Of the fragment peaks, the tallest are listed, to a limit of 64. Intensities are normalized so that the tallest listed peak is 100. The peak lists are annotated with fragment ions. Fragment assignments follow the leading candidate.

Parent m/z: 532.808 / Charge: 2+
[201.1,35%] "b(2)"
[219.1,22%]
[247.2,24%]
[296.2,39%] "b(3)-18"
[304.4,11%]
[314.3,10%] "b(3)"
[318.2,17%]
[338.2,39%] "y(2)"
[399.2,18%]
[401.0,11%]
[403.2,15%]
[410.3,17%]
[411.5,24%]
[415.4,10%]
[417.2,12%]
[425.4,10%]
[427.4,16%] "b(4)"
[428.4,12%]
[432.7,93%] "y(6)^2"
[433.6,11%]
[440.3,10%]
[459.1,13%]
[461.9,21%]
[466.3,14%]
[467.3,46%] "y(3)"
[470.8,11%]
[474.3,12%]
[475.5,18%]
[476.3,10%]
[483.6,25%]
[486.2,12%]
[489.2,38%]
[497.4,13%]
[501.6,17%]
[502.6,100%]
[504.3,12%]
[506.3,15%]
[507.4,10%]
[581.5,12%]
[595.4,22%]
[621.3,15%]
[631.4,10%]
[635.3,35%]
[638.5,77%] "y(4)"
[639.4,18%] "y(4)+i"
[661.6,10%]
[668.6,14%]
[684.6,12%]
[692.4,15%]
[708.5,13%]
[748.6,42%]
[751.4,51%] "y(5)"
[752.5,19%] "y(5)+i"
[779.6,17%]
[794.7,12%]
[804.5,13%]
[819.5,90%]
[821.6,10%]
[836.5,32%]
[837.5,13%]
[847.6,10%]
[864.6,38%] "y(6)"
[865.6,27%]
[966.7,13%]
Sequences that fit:
1. VTLIK(carb)EYR (0.90)
PTMs: carbamylation on K5; Explained intensity: 32%; Measured neutral mass: 1063.601 Da; Order not fixed by the main ion series: V1-T2, Y7-R8

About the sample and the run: Organisms in this study: Triticum aestivum and [Pennisetum] glaucum subsp. monodii. Experimental condition: extract: total protein, SDS-PAGE pre-fractionated, in-gel tryptic digest. Protease for the digest: trypsin. The peptide ions were fragmented by CID; the mass spectrometer was LTQ Orbitrap Elite. The fragment scans are low resolution (about ±0.5 m/z).